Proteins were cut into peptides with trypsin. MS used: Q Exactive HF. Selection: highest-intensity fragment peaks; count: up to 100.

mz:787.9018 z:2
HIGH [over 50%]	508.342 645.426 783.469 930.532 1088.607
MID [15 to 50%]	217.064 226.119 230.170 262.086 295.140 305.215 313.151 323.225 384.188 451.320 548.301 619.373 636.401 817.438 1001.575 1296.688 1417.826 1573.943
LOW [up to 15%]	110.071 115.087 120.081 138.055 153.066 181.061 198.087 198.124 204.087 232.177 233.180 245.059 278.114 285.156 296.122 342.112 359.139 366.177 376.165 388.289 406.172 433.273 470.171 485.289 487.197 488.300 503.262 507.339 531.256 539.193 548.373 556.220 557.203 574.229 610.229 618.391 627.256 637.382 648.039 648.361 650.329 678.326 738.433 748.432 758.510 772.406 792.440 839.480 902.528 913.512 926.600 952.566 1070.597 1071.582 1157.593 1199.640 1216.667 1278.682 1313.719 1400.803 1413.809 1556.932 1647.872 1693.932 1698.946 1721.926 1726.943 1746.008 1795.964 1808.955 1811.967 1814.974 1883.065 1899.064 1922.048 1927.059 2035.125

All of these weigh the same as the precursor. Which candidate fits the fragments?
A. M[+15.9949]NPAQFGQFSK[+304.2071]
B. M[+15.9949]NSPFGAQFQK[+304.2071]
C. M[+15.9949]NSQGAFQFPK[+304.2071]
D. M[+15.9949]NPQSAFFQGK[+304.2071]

Answer: D
b and y ions matched: 5 for A, 3 for B, 4 for C and 13 for D.

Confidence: very strong
Peak annotations:
451.320	y1
508.342	y2
636.401	y3
783.469	y4
930.532	y5
1001.575	y6
1088.607	y7
1216.667	y8
1313.719	y9
262.086	b2
359.139	b3
487.197	b4
574.229	b5
618.391	y3-H2O
619.373	y3-NH3
913.512	y5-NH3
1070.597	y7-H2O
1071.582	y7-NH3
1199.640	y8-NH3
1296.688	y9-NH3
648.361	y9-H2O++
198.087	b2-CH4SO
245.059	b2-NH3
295.140	b3-CH4SO
342.112	b3-NH3
470.171	b4-NH3
556.220	b5-H2O
557.203	b5-NH3
627.256	b6-H2O
198.124	PQ-CO internal
226.119	PQ internal
313.151	PQS internal
384.188	PQSA internal
531.256	PQSAF internal
678.326	PQSAFF internal
120.081	immonium F
305.215	cleaved tag